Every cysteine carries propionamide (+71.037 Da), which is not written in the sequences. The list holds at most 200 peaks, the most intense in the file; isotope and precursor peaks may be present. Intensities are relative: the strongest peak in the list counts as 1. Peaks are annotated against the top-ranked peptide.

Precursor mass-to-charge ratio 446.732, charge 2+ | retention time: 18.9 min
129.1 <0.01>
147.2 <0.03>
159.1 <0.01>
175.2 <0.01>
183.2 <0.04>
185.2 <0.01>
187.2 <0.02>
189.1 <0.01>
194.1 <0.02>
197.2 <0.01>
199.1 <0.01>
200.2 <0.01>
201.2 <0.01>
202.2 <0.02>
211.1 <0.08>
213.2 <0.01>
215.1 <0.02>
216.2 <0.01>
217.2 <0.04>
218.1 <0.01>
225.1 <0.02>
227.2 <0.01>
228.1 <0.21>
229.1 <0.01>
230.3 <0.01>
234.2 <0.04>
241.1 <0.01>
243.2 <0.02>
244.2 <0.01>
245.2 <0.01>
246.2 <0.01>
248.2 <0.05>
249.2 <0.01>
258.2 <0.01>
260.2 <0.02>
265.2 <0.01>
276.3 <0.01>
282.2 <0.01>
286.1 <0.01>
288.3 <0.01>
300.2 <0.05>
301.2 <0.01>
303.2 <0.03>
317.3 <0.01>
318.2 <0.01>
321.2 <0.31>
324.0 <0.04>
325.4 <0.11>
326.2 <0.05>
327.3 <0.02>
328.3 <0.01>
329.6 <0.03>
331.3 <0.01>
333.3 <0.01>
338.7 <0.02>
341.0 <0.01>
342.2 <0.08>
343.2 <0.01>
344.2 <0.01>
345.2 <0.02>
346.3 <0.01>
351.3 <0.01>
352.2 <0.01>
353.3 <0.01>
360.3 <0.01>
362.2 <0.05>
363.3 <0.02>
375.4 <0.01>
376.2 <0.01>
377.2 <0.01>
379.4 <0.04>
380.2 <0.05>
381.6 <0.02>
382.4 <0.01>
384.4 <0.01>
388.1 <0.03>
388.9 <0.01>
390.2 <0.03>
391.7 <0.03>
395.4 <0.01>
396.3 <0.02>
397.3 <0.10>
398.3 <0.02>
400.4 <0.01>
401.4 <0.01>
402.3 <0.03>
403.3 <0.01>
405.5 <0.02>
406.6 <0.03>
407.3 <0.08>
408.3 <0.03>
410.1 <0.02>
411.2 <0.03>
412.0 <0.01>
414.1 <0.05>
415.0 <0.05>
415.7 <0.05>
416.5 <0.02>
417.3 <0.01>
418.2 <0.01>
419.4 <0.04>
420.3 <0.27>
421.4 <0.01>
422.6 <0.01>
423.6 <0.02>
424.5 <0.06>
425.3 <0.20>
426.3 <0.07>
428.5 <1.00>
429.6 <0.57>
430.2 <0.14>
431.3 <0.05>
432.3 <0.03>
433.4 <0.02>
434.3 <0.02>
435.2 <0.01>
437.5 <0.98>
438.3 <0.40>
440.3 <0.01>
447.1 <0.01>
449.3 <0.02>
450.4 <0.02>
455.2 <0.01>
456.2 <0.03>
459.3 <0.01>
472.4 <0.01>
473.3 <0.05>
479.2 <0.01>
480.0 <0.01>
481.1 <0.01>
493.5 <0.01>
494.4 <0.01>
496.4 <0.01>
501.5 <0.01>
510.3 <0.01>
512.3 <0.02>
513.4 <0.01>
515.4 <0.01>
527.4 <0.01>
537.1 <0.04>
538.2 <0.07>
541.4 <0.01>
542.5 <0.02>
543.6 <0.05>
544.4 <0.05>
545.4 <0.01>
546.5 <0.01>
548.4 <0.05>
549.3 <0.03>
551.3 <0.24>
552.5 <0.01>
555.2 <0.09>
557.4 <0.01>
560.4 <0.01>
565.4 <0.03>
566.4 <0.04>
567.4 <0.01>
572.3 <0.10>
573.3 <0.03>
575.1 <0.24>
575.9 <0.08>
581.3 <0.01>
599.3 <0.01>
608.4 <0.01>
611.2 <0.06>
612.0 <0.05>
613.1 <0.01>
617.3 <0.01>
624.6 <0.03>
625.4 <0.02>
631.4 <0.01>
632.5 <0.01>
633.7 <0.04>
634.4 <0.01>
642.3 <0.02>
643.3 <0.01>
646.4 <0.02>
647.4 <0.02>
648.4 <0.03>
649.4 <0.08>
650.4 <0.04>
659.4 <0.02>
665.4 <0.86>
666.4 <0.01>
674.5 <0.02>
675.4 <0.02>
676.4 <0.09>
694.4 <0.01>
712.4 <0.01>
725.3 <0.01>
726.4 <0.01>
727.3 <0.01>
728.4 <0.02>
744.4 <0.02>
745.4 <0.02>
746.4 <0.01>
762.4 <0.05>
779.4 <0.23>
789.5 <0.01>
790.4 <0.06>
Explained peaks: 147.2 y1 +K | 234.2 y2 +S | 321.2 y3 +S | 420.3 y4 +V | 551.3 y5 +M | 665.4 y6 +N | 779.4 y7 +N | 228.1 b2 +LN | 342.2 b3 +N | 473.3 b4 +M | 572.3 b5 +V | 303.2 y3-H2O | 648.4 y6-NH3 | 762.4 y7-NH3 | 211.1 b2-NH3 | 456.2 b4-NH3 | 555.2 b5-NH3 | 437.5 p-H2O++ | 421.4 y4 iso1 | 573.3 b5 iso1 | 666.4 y6 iso1
Peptide call: LNNMVSSK (confidence 0.99)
Cleavages seen: 7 of 7
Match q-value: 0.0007
Protein's organism: Clostridioides difficile
Precursor neutral mass: 891.449 Da
Order not fixed by the main ion series: none

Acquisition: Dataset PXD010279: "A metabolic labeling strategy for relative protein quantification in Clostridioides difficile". Species of origin: Clostridioides difficile 630. The sample: strain: 630Δerm; material: cells; extract: cytosolic protein fraction; medium: brain heart infusion (BHI) complex medium; time: late exponential phase; internal standard: 15N-labelled cells grown on 15N-CDCM. Proteins were proteolysed with trypsin. Mass spectrometer: LTQ Orbitrap Velos. Fragmentation method: CID. Fragment tolerance: 0.5 m/z.